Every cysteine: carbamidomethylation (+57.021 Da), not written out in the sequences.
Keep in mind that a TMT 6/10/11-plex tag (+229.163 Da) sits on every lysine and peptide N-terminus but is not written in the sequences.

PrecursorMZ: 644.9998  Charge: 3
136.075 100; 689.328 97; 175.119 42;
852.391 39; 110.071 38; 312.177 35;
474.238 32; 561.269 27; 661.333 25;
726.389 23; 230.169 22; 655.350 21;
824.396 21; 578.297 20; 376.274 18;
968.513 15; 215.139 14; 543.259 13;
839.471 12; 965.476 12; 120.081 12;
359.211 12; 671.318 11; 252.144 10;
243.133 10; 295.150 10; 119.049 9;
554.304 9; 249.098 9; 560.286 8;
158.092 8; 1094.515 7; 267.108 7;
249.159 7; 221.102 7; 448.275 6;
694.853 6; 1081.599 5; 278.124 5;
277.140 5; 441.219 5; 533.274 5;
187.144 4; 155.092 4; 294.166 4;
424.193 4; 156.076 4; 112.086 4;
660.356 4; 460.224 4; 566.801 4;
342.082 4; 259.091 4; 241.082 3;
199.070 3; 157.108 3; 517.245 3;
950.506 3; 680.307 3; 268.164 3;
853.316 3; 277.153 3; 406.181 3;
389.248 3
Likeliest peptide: EDSQYLELATLEHR, 0.99
Formula: C81[13C]4H134N21[15N]O29 | Calculated monoisotopic mass: 1931.9792 Da | Precursor mass error: -0.8 ppm | Explained intensity: 82% | Organism: Homo sapiens
Peaks accounted for:
136.075 100 (imm(Y)); 689.328 97 (b4); 175.119 42 (y1);
852.391 39 (b5); 110.071 38 (imm(H)); 312.177 35 (y2);
474.238 32 (b2); 561.269 27 (b3); 661.333 25 (a4);
726.389 23 (y6); 230.169 22 (cleaved tag); 655.350 21 (y5);
824.396 21 (a5); 578.297 20 (unknown); 376.274 18 (unknown);
968.513 15 (y8); 215.139 14 (int(TL)); 543.259 13 (b3-H2O);
839.471 12 (y7); 965.476 12 (b6); 120.081 12 (unknown);
359.211 12 (b1); 671.318 11 (b4-H2O); 252.144 10 (unknown);
243.133 10 (int(LE)); 295.150 10 (y2-NH3); 119.049 9 (unknown);
554.304 9 (y4); 249.098 9 (int(EH-H2O)); 560.286 8 (unknown);
158.092 8 (y1-NH3); 1094.515 7 (b7); 267.108 7 (int(EH));
249.159 7 (int(YL-CO)); 221.102 7 (unknown); 448.275 6 (unknown);
694.853 6 (unknown); 1081.599 5 (y9); 278.124 5 (unknown);
277.140 5 (unknown); 441.219 5 (y3); 533.274 5 (a3);
187.144 4 (int(TL-CO)); 155.092 4 (unknown); 294.166 4 (y2-H2O);
424.193 4 (y3-NH3); 156.076 4 (unknown); 112.086 4 (imm(R-NH3));
660.356 4 (unknown); 460.224 4 (unknown); 566.801 4 (unknown);
342.082 4 (unknown); 259.091 4 (unknown); 241.082 3 (unknown);
199.070 3 (unknown); 157.108 3 (y1-H2O); 517.245 3 (unknown);
950.506 3 (y8-H2O); 680.307 3 (unknown); 268.164 3 (unknown);
853.316 3 (unknown); 277.153 3 (int(YL)); 406.181 3 (unknown);
389.248 3 (unknown)

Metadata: The sample was prepared from Homo sapiens. Sample conditions: strain: KKU-213; material: biliary tract cancer cells; extract: whole proteome. Digested with trypsin. Instrument: Q Exactive.